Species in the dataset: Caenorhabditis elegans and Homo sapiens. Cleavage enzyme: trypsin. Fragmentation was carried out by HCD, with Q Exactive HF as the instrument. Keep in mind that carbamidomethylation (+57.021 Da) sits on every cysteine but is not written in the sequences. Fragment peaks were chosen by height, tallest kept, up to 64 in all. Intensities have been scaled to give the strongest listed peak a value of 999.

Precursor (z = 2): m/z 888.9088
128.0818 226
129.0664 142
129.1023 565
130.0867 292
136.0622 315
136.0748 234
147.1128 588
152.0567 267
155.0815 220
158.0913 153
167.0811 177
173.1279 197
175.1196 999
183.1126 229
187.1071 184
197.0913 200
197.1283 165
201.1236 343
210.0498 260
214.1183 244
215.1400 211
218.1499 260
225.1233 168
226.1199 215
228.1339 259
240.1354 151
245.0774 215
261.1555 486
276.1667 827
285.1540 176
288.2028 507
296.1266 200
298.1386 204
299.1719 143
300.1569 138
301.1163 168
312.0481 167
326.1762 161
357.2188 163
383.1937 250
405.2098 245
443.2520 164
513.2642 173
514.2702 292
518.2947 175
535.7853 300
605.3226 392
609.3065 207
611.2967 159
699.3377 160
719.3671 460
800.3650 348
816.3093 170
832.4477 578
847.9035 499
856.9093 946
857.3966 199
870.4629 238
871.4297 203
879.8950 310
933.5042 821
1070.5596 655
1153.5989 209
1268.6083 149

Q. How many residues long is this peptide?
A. Number of residues: 15.

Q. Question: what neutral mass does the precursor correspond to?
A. Applying (m/z − 1.00728) × 2 yields 1775.803 Da.

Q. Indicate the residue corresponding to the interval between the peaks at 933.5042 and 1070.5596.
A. The match is histidine (H): gap 137.0554, residue mass 137.0589.

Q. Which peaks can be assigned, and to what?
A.
mz,ion
175.1196,y1 +R
276.1667,y2 +T
405.2098,y3 +E
518.2947,y4 +I
605.3226,y5 +S
719.3671,y6 +N
832.4477,y7 +L
933.5042,y8 +T
1070.5596,y9 +H
535.7853,y9²⁺
609.3065,y10²⁺ +M[Oxidation]
201.1236,b2 +LS
158.0913,y1-NH3
1153.5989,y10-CH4SO
183.1126,b2-H2O
298.1386,b3-H2O
173.1279,a2
856.9093,precursor-CH4SO²⁺
879.8950,precursor-H2O²⁺

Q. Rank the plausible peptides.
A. LSDEDM[Oxidation]HTLNSIETR (almost certain)

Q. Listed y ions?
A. y1, y2, y3, y4, y5, y6, y7, y8, y9 and y10.

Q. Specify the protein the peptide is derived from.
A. NADP-dependent oxidoreductase domain-containing protein (exc-15, Q22352, Caenorhabditis elegans), residues 286 to 300.

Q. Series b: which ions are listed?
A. b2.